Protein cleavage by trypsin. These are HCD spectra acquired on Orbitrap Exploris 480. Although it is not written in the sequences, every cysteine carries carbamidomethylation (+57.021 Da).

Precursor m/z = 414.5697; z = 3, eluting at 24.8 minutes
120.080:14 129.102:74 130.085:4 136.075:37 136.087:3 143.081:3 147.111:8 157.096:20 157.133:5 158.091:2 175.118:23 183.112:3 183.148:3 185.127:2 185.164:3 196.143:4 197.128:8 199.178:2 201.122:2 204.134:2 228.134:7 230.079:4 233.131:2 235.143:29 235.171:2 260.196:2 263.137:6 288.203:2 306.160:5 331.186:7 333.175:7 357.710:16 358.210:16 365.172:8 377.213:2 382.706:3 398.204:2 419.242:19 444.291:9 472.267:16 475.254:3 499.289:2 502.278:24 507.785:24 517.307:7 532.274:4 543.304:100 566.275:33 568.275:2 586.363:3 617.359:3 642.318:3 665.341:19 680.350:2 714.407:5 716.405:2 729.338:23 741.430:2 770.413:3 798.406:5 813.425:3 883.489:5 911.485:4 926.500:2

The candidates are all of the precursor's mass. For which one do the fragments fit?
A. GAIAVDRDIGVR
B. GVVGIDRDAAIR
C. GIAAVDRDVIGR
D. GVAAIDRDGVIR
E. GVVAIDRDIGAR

Which one? D, GVAAIDRDGVIR. Tally of matched b and y ions: 5 for A, 4 for B, 4 for C, 10 for D and 3 for E.

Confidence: 99%
Identified fragments:
175.12	y1
288.20	y2
444.29	y4
358.21	y6 2+
472.27	y8 2+
507.79	y9 2+
543.30	y10 2+
157.10	b2
228.13	b3
798.41	b8
158.09	y1-NH3
926.50	y8-NH3
129.10	a2
770.41	a8
143.08	internal AA
157.13	internal AI-CO
185.13	internal AI